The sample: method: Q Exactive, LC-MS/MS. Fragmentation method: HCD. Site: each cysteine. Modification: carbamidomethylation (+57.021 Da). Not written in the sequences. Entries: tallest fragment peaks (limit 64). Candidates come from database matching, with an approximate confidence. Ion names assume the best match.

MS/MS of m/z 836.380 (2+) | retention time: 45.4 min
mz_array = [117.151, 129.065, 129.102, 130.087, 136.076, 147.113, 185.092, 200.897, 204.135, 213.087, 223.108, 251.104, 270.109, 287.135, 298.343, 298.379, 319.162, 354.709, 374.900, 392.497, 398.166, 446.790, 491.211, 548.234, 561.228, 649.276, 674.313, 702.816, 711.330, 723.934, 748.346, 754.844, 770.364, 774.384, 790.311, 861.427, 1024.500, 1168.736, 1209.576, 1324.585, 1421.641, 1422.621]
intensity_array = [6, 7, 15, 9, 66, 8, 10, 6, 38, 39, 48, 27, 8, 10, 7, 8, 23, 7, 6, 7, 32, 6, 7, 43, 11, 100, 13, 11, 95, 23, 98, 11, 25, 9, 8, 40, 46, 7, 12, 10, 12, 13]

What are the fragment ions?
649.276 → y7
748.346 → y8
711.330 → y14^2
136.076 → Imm-Y
223.108 → a2
1024.500 → y10
548.234 → y6
861.427 → y9
213.087 → int(PD)
204.135 → y2
398.166 → int(PDGQ)
251.104 → b2
319.162 → y3
129.102 → y1-H2O
674.313 → int(PDGQYI)
1421.641 → y14
1209.576 → y12
754.844 → y15^2
561.228 → int(PDGQY)
702.816 → y14-NH3^2
1324.585 → y13
185.092 → int(SP)
130.087 → y1-NH3
147.113 → y1
270.109 → int(PDG)
491.211 → y5

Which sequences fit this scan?
YSPDGQYIVTGGDDGK - very strong